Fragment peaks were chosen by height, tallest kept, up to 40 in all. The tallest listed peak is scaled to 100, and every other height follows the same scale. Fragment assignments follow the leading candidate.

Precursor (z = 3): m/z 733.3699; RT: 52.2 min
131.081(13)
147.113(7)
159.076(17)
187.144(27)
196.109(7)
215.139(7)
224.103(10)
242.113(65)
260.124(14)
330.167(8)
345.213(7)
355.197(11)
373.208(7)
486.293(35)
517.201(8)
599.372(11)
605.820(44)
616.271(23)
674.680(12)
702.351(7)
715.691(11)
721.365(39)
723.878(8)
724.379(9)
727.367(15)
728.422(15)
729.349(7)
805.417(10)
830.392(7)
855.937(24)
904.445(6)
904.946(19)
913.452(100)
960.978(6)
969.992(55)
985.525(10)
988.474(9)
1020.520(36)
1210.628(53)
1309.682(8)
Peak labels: 131.081 (a2), 147.113 (y1), 159.076 (b2), 187.144 (TL-CO internal), 215.139 (TL internal), 242.113 (b3-H2O), 260.124 (b3), 330.167 (TLD internal), 345.213 (a4), 355.197 (b4-H2O), 373.208 (b4), 486.293 (y4), 517.201 (DTYH internal), 599.372 (y5), 605.820 (y10++), 723.878 (y12++), 724.379 (y12++ iso1), 727.367 (prec-H2O+++), 728.422 (y6), 805.417 (y13++), 855.937 (y14++), 904.445 (y15-H2O++), 904.946 (y15-NH3++), 913.452 (y15++), 960.978 (y16-H2O++), 969.992 (y16++), 985.525 (y8), 988.474 (b9), 1020.520 (y17++), 1210.628 (y10)
Proposed peptide: GTTLDTYHVPQEQELPLEK (near certain, 99%)
Molecular formula: C97H152N24O34
Precursor mass error: -1.1 ppm
Share of listed intensity explained: 83%
Cleavages seen: 12 of 18
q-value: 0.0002
Protein match: U2 snRNP component prp10 (prp10, Q10178)
Position in protein: 331-349
Species: Schizosaccharomyces pombe

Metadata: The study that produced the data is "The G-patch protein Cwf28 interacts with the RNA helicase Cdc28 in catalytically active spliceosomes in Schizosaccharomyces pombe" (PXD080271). Derived from Schizosaccharomyces pombe. Sample details: strain: h- cwf28-TAP::KanMX4; genotype: Cwf28 C-terminally TAP-tagged; material: tandem affinity purification eluate from cells; treatment: bait: Cwf28-TAP; medium: YE + 5S, 32 °C; extract: tandem affinity purification, tryptic digest. enzyme=trypsin. Precursors were fragmented using HCD; instrument: LTQ Orbitrap Elite.